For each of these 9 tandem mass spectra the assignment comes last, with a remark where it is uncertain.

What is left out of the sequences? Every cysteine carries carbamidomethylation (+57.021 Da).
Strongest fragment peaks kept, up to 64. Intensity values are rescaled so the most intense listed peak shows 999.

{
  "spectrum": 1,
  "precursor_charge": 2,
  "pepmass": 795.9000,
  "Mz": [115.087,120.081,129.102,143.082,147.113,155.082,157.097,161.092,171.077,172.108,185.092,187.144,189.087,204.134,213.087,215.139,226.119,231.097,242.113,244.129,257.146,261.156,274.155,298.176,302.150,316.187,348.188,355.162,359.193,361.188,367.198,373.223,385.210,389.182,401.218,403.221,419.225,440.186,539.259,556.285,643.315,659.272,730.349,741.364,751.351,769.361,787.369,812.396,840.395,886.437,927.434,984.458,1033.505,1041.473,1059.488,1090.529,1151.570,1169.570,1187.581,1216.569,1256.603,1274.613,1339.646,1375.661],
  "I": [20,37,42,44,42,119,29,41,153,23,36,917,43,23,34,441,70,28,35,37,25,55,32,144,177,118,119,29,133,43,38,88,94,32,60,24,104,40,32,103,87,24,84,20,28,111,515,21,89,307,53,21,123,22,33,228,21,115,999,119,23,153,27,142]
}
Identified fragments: 120.081 F immonium | 129.102 y1-H2O | 147.113 y1 | 155.082 int PG | 157.097 int VG | 161.092 int TS-CO | 171.077 int TS-H2O | 185.092 int SP | 187.144 a2 | 189.087 int TS | 204.134 y2 | 215.139 b2 | 242.113 int SPG | 244.129 y3-NH3 | 261.156 y3 | 298.176 b3-H2O | 302.150 int PGF | 316.187 b3 | 348.188 y4 | 361.188 int GFVG | 385.210 b4-H2O | 389.182 int SPGF | 401.218 y5-H2O | 403.221 b4 | 419.225 y5 | 539.259 y6-NH3 | 556.285 y6 | 643.315 y7 | 730.349 y8 | 769.361 y9-H2O | 787.369 y9 | 886.437 y10 | 1033.505 y11 | 1090.529 y12 | 1169.570 y13-H2O | 1187.581 y13 | 1256.603 y14-H2O | 1274.613 y14 | 1375.661 y15
Peptide: TITSPGFVGSSHASGGK isolated at M+1 - 99%

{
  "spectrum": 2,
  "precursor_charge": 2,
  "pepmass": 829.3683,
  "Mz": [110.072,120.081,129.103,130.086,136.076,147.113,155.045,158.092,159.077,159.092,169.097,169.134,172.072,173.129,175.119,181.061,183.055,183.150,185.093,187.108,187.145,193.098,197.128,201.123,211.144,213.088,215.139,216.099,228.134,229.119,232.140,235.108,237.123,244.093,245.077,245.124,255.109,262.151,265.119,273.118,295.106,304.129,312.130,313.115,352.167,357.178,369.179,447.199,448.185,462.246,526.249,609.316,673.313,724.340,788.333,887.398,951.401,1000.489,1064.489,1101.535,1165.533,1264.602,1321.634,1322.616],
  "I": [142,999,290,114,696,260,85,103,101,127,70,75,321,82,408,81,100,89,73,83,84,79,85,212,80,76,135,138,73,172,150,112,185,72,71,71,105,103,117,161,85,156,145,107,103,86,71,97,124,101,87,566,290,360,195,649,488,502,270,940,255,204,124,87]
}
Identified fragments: 120.081 F immonium | 136.076 Y immonium | 155.045 b2-NH3 | 158.092 y1-NH3 | 172.072 b2 | 175.119 y1 | 232.140 y2 | 245.124 a3 | 255.109 b3-H2O | 273.118 b3 | 312.130 b4-H2O | 313.115 b4-NH3 | 462.246 y4-CH4SO | 526.249 y4 | 609.316 y5-CH4SO | 673.313 y5 | 724.340 y6-CH4SO | 788.333 y6 | 887.398 y7-CH4SO | 951.401 y7 | 1000.489 y8-CH4SO | 1064.489 y8 | 1101.535 y9-CH4SO | 1165.533 y9 | 1264.602 y10-CH4SO
Peptide: GNTGYTLYDFFM(ox)GR - 99%

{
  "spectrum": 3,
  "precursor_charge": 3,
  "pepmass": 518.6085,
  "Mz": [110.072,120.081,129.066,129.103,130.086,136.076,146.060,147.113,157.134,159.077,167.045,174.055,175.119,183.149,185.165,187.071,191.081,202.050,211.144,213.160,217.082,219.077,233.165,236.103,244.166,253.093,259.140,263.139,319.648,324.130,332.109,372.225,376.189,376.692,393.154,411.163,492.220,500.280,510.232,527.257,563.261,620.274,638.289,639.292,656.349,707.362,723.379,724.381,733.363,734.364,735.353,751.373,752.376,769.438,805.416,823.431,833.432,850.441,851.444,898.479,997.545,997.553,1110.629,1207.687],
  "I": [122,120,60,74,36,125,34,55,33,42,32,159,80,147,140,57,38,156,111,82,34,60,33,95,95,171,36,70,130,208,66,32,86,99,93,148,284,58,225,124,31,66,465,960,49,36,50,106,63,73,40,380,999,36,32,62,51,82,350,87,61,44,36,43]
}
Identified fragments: 110.072 H immonium | 120.081 F immonium | 129.103 y1-H2O | 130.086 y1-NH3 | 147.113 y1 | 191.081 a1 | 244.166 y2 | 372.225 y4 | 656.349 b5 | 769.438 y7 | 898.479 b7 | 997.545 y9 | 1110.629 y10 | 1207.687 y11
Peptide: W(diox)QPLVELHFGAPK - 40%

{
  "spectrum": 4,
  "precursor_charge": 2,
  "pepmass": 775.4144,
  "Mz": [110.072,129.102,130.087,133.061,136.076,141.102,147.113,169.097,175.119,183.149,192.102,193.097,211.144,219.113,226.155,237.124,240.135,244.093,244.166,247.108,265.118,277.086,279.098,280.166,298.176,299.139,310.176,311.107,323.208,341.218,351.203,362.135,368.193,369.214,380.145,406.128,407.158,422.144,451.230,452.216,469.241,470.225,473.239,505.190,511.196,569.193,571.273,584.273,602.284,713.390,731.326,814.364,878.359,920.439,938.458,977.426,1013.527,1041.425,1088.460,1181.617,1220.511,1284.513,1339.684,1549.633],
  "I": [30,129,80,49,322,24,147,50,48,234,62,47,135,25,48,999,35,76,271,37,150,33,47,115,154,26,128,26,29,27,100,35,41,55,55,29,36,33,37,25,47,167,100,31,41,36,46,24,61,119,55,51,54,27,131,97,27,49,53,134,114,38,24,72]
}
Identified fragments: 129.102 y1-H2O | 130.087 y1-NH3 | 147.113 y1 | 183.149 a2 | 211.144 b2 | 226.155 y2-H2O | 240.135 int APA | 244.166 y2 | 280.166 b3-H2O | 298.176 b3 | 341.218 a4 | 351.203 b4-H2O | 368.193 int PAAQ | 369.214 b4 | 469.241 int PAAQT | 470.225 int PGSID | 713.390 y7 | 1013.527 y10 | 1181.617 y12 | 1339.684 y14
Peptide: PLSAPAAQTPGSIDPK - 90%

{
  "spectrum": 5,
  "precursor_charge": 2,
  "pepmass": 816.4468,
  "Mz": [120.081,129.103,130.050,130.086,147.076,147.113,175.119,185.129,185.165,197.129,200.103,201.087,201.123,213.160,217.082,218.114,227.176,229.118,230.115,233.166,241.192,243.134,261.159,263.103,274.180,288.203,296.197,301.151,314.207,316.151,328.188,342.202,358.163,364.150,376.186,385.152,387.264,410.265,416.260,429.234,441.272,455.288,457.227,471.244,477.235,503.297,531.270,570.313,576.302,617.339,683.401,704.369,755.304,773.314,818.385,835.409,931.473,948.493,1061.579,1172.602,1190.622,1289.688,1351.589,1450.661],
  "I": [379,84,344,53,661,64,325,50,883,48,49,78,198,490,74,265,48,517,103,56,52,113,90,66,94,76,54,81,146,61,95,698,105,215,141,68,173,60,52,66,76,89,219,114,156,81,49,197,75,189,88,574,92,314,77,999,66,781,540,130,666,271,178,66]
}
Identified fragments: 175.119 y1 | 185.165 int IV-CO | 201.123 a2 | 213.160 int IV | 227.176 int LL | 229.118 b2 | 243.134 int EL | 288.203 y2 | 314.207 a3 | 328.188 int DIV | 342.202 b3 | 416.260 y3 | 441.272 b4 | 455.288 int IVEL | 457.227 int DIVE | 503.297 y4 | 570.313 b5 | 617.339 y5 | 683.401 b6 | 704.369 y6 | 818.385 y7-NH3 | 835.409 y7 | 931.473 y8-NH3 | 948.493 y8 | 1061.579 y9 | 1172.602 y10-H2O | 1190.622 y10 | 1289.688 y11
Peptide: LDIVELLMSNSQLR isolated at M+1 - 99%

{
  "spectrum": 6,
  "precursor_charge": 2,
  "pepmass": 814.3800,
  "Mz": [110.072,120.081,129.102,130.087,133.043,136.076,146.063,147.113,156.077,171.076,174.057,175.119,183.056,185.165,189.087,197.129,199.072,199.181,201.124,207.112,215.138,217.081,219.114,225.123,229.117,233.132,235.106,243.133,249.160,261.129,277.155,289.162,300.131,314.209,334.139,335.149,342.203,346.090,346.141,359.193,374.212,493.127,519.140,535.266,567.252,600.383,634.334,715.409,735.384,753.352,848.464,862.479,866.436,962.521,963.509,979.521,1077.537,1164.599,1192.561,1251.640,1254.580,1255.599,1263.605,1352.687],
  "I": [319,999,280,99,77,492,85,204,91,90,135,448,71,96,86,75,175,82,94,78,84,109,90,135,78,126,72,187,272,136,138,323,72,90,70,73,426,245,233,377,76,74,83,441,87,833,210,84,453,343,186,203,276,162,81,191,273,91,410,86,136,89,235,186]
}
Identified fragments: 120.081 F immonium | 133.043 C(cam) immonium | 175.119 y1 | 189.087 a2 | 199.072 b2-H2O | 217.081 b2 | 314.209 int LTV | 334.139 int FAD | 335.149 y2 | 346.141 b3-H2O | 535.266 y4 | 634.334 y5 | 735.384 y6 | 848.464 y7 | 962.521 y8 | 1077.537 y9 | 1192.561 y10 | 1263.605 y11
Peptide: ESFADDNLTVSLCR isolated at M+1 - 99%

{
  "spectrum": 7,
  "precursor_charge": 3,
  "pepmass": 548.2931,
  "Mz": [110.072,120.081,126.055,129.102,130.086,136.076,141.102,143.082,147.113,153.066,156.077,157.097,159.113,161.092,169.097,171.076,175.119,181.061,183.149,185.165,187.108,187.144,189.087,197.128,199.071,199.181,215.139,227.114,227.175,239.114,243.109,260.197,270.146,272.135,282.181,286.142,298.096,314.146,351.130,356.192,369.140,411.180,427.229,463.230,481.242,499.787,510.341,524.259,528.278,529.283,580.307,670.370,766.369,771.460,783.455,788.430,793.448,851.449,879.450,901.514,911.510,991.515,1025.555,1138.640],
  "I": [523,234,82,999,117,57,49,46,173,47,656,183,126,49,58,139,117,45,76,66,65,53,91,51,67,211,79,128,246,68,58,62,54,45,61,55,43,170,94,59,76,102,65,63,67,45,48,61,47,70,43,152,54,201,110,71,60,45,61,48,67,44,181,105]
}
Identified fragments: 110.072 H immonium | 129.102 y1-H2O | 130.086 y1-NH3 | 147.113 y1 | 187.144 y3++ | 189.087 a2 | 199.071 b2-H2O | 260.197 y2 | 356.192 int LNQ | 411.180 int ICH | 510.341 y4 | 670.370 y5 | 783.455 y6 | 911.510 y7 | 1025.555 y8 | 1138.640 y9
Peptide: ESTSVLNQICHLIK isolated at M+1 - 99%

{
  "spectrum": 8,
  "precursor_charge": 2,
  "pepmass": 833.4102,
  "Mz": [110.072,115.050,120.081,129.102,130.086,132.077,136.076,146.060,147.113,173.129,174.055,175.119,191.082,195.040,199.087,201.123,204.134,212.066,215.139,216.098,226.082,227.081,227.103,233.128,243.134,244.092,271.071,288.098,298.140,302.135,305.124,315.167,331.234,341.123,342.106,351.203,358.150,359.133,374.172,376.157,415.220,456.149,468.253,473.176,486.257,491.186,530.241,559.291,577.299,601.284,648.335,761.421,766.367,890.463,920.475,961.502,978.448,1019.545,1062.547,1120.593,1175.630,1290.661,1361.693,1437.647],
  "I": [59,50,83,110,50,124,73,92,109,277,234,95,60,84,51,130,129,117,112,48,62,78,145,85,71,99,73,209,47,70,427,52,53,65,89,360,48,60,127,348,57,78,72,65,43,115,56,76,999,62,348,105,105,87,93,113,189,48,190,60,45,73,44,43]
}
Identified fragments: 120.081 F immonium | 129.102 y1-H2O | 130.086 y1-NH3 | 147.113 y1 | 204.134 y2 | 215.139 int IT | 227.103 int PE | 243.134 int EI | 288.098 b2-NH3 | 298.140 int APE | 302.135 int TAE | 305.124 b2 | 351.203 y3 | 358.150 b3-H2O | 359.133 b3-NH3 | 374.172 int PEF | 415.220 int ITAE | 473.176 b4-H2O | 491.186 b4 | 559.291 y5-H2O | 577.299 y5 | 648.335 y6 | 761.421 y7 | 890.463 y8 | 961.502 y9 | 1062.547 y10 | 1175.630 y11 | 1290.661 y12 | 1361.693 y13
Peptide: NW(kyn)ADITAEIAPEFGK - 90%

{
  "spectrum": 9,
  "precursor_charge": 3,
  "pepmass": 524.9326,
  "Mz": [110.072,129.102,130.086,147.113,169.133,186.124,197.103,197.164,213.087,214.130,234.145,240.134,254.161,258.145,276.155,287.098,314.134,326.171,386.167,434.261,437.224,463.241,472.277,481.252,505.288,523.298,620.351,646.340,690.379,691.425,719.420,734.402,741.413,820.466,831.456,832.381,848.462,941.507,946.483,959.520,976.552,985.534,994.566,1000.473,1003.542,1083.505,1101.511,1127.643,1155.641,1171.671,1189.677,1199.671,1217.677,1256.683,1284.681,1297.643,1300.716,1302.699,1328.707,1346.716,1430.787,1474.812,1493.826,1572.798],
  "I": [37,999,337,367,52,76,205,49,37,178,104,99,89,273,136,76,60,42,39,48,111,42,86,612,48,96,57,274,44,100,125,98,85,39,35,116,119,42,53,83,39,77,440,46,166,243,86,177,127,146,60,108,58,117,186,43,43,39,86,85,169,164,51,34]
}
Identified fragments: 129.102 y1-H2O | 130.086 y1-NH3 | 147.113 y1 | 197.103 b2-NH3 | 214.130 b2 | 254.161 int RP | 258.145 y2-H2O | 276.155 y2 | 326.171 int PVE | 472.277 y4 | 481.252 b5-H3PO4 | 523.298 int PRPAT | 620.351 int PRPATP | 734.402 b7-H3PO4 | 741.413 y7 | 831.456 b8-H3PO4 | 832.381 b7 | 976.552 y9-H2O | 994.566 y9 | 1000.473 b9 | 1003.542 b10-H3PO4 | 1083.505 b10-H2O | 1101.511 b10 | 1199.671 b12-H3PO4 | 1297.643 b12 | 1328.707 b13-H3PO4 | 1572.798 p
Peptide: GRPTS(ph)PRPATPVEK - 98%

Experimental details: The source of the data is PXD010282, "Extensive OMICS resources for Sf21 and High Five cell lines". Species listed for the study: Spodoptera frugiperda and Trichoplusia ni. The proteins underwent trypsin digestion. Fragment m/z values are singly charged equivalents where a charge could be assigned, and as recorded otherwise.